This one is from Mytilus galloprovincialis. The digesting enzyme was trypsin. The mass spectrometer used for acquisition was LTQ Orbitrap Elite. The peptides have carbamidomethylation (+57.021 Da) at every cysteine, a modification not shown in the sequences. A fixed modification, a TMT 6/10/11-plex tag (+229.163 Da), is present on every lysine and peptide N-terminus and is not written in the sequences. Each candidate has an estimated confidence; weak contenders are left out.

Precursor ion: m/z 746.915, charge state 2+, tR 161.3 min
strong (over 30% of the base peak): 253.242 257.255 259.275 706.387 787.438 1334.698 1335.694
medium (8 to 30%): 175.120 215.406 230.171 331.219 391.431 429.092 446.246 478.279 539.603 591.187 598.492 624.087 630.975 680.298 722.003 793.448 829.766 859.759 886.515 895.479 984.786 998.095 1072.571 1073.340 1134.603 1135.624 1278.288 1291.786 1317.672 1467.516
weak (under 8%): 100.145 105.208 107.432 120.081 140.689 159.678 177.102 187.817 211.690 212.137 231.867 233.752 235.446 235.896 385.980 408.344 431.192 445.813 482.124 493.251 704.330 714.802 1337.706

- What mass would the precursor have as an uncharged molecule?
  1491.815 Da. Working: subtract the proton mass 1.00728 from the m/z, then multiply by 2.

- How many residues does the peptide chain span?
  It has 11 residues.

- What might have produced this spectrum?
  #1 ESIIDVEGFVR [secure]

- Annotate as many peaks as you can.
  [(706.387, "y6"), (787.438, "b5"), (230.171, "intact tag"), (1072.571, "b8"), (1134.603, "y10"), (331.219, "a1"), (446.246, "b2"), (175.120, "y1"), (478.279, "y4"), (886.515, "b6"), (120.081, "Imm-F")]

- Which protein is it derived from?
  Aspartate--tRNA ligase, cytoplasmic (MGAL_10B051379, A0A8B6CA44), residues 14 to 24 (other genes whose proteins hold it: 1).

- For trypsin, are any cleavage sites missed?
  None present.